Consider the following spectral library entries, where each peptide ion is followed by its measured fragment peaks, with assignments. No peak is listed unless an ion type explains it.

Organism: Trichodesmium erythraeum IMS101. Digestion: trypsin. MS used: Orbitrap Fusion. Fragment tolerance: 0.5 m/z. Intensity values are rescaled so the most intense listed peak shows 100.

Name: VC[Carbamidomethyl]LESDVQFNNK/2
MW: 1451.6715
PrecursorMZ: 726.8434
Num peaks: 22
232.10 34 a(2)
243.03 47 y(2)-H2O or b(2)-NH3
260.07 100 b(2)
261.12 31 y(2)
358.20 16 y(3)-NH3
373.09 16 b(3)
375.13 35 y(3)
522.26 60 y(4)
523.27 23 y(4) isotope
633.25 18 y(5)-NH3
650.31 37 y(5)
749.36 38 y(6)
750.38 21 y(6) isotope
785.32 13 b(7)-H2O
864.30 14 y(7)
951.39 51 y(8)
952.39 23 y(8) isotope
1062.42 14 y(9)-H2O
1080.45 66 y(9)
1081.45 33 y(9) isotope
1193.47 44 y(10)
1194.47 35 y(10) isotope
Conf.: 99%